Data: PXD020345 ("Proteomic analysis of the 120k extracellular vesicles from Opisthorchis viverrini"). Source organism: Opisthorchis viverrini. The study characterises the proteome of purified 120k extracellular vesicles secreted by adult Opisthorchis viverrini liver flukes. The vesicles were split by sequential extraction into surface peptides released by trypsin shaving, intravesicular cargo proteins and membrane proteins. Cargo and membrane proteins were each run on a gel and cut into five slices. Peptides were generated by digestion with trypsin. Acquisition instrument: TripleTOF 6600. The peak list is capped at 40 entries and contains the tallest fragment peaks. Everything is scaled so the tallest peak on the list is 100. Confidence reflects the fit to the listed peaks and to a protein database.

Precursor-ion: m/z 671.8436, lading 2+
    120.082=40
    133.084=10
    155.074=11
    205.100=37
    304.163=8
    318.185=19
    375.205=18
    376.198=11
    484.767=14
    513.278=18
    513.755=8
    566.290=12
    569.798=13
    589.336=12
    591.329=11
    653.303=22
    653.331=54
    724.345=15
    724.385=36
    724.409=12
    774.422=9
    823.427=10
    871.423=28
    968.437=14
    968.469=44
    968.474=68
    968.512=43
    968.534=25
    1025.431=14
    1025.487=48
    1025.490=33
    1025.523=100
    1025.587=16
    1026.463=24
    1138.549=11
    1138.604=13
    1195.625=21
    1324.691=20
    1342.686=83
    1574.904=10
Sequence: FGLGPFASYVER, confident, 99%
PTMs: none | Elemental formula: C64H91N15O17 | Calculated mass: 1341.6717 Da | Cleavages seen: 9 of 11
Marked peaks:
    120.082=40 immonium F
    133.084=10 ?
    155.074=11 ?
    205.100=37 b2
    304.163=8 y2
    318.185=19 b3
    375.205=18 b4
    376.198=11 ?
    484.767=14 ?
    513.278=18 ?
    513.755=8 ?
    566.290=12 y4
    569.798=13 y10 2+
    589.336=12 ?
    591.329=11 ?
    653.303=22 ?
    653.331=54 y5
    724.345=15 y6
    724.385=36 ?
    724.409=12 ?
    774.422=9 ?
    823.427=10 ?
    871.423=28 y7
    968.437=14 ?
    968.469=44 ?
    968.474=68 y8
    968.512=43 ?
    968.534=25 ?
    1025.431=14 ?
    1025.487=48 ?
    1025.490=33 y9
    1025.523=100 ?
    1025.587=16 ?
    1026.463=24 ?
    1138.549=11 ?
    1138.604=13 y10
    1195.625=21 y11
    1324.691=20 ?
    1342.686=83 prec
    1574.904=10 ?